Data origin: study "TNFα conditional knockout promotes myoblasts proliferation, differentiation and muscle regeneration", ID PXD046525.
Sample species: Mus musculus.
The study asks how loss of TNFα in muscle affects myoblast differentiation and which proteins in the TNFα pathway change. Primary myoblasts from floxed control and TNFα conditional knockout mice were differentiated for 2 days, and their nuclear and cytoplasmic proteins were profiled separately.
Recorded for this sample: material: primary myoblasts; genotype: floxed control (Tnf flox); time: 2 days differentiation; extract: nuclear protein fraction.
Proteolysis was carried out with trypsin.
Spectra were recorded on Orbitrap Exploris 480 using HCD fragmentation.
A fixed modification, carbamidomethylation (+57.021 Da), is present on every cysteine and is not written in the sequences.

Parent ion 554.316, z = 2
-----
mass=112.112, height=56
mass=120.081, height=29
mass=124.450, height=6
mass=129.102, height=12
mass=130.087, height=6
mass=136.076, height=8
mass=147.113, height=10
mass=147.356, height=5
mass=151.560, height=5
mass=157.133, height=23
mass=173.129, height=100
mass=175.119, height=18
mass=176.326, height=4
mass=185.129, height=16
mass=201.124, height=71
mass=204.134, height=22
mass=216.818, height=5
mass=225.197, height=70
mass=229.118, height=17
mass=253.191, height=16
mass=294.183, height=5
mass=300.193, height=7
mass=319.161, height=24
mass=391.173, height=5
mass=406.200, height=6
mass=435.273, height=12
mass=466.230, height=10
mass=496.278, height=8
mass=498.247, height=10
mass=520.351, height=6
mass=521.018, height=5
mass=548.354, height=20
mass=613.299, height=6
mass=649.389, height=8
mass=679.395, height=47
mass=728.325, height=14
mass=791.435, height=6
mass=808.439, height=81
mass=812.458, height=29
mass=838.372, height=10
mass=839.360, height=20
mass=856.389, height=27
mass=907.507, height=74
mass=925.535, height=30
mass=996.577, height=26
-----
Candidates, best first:
1. SLVEMLFLR, almost certain
PTMs: none
Formula: C51H86N12O13S
Monoisotopic mass: 1106.6158 Da
Share of listed intensity explained: 48%
Precursor neutral mass: 1106.617 Da
Peptide ends: one end was not made by the enzyme
Residues whose order the peaks leave open: S1-L2, F7-L8
Fragment matches:
-----
mass=112.112, height=56 n/a
mass=120.081, height=29 Imm-F
mass=124.450, height=6 n/a
mass=129.102, height=12 n/a
mass=130.087, height=6 n/a
mass=136.076, height=8 n/a
mass=147.113, height=10 n/a
mass=147.356, height=5 n/a
mass=151.560, height=5 n/a
mass=157.133, height=23 n/a
mass=173.129, height=100 a2
mass=175.119, height=18 y1
mass=176.326, height=4 n/a
mass=185.129, height=16 n/a
mass=201.124, height=71 b2
mass=204.134, height=22 n/a
mass=216.818, height=5 n/a
mass=225.197, height=70 n/a
mass=229.118, height=17 internal VE
mass=253.191, height=16 n/a
mass=294.183, height=5 n/a
mass=300.193, height=7 b3
mass=319.161, height=24 n/a
mass=391.173, height=5 n/a
mass=406.200, height=6 n/a
mass=435.273, height=12 y3
mass=466.230, height=10 n/a
mass=496.278, height=8 n/a
mass=498.247, height=10 n/a
mass=520.351, height=6 n/a
mass=521.018, height=5 n/a
mass=548.354, height=20 y4
mass=613.299, height=6 n/a
mass=649.389, height=8 n/a
mass=679.395, height=47 y5
mass=728.325, height=14 n/a
mass=791.435, height=6 n/a
mass=808.439, height=81 y6
mass=812.458, height=29 n/a
mass=838.372, height=10 n/a
mass=839.360, height=20 n/a
mass=856.389, height=27 n/a
mass=907.507, height=74 y7
mass=925.535, height=30 n/a
mass=996.577, height=26 n/a
-----